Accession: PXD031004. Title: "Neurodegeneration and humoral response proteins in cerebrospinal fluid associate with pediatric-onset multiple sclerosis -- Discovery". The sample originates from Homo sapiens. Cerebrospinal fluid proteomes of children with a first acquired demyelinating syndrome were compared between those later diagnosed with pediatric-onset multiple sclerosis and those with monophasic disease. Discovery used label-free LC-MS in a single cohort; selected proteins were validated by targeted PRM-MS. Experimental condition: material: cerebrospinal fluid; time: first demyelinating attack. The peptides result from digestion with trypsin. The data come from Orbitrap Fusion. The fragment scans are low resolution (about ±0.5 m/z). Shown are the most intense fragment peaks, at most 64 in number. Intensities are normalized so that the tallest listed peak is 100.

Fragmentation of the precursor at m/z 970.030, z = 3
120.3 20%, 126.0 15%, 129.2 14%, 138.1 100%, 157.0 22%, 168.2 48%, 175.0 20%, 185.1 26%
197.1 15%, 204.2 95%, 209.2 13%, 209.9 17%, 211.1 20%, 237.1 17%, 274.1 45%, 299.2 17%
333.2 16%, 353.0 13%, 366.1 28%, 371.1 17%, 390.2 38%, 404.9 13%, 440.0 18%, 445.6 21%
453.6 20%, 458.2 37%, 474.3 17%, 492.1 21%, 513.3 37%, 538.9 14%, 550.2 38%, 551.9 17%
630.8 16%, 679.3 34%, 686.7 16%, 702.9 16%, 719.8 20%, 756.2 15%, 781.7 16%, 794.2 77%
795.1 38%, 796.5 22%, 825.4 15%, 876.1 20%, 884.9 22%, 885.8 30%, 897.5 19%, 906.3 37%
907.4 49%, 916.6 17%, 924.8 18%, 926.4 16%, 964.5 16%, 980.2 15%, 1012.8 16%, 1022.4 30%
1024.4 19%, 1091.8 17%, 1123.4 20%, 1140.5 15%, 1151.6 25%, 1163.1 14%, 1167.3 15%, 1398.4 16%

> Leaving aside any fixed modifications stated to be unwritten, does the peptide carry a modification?
Yes. Modification list: oxidation on M8, carbamidomethylation on C16 and carbamidomethylation on C22.

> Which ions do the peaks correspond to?
175.0 -> y1 | 333.2 -> y3 | 390.2 -> y4 | 550.2 -> y5 | 679.3 -> y6 | 794.2 -> y7 | 907.4 -> y8 | 1022.4 -> y9 | 1151.6 -> y10 | 1398.4 -> y12 | 884.9 -> y16(2+) | 237.1 -> b4(2+) | 906.3 -> b8 | 453.6 -> b8(2+) | 1140.5 -> b10 | 1123.4 -> b10-NH3 | 795.1 -> y7+i

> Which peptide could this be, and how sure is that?
DGYHDNGM[+15.9949]FSPSGESC[+57.0215]EDIDEC[+57.0215]GTGR
Estimated confidence: very strong, 99%

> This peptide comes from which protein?
Protein kinase C-binding protein NELL2 (NELL2, Q99435), residues 585 to 610.

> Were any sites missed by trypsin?
It has none.

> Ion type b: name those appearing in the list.
b4, b8 and b10.

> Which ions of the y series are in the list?
y1, y3, y4, y5, y6, y7, y8, y9, y10, y12 and y16.